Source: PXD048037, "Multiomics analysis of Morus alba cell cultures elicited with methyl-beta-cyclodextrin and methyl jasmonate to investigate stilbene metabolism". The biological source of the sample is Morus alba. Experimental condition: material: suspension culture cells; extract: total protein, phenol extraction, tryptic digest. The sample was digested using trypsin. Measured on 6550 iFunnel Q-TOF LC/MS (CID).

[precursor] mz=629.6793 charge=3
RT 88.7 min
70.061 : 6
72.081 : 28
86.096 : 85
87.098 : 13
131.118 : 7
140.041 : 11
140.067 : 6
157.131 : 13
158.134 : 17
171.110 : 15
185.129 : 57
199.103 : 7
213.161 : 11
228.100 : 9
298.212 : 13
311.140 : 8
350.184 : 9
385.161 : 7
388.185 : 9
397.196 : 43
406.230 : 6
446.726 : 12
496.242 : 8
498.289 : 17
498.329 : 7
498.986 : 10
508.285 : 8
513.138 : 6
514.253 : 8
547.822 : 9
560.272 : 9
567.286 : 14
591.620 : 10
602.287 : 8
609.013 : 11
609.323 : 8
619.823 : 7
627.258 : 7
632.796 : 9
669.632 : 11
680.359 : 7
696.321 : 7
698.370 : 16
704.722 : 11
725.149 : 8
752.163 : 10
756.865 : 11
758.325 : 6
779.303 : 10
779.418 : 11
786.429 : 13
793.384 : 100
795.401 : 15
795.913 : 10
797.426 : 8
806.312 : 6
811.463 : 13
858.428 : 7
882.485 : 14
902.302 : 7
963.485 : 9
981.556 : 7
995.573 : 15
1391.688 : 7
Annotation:
793.384  y7
86.096  Imm-L/I
185.129  b2
397.196  y7++
72.081  Imm-V
995.573  b10
795.401  y15++
567.286  y5
87.098  Imm-L/I isotope
157.131  a2
298.212  b3
811.463  b8
446.726  y8++
388.185  y7-H2O++
963.485  y9
696.321  y6
Peptide call: ALIPTDLSIAVPEGTYAR 85%; ALIPTDSLIAVPEGTYAR 5%
These differ by one swap of neighbours.
Molecular formula: C85H139N21O27
Mass error: +0.6 ppm
Explained intensity: 50%
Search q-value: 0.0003
Source protein: Deoxyuridine 5'-triphosphate nucleotidohydrolase (L484_021183, W9RT19)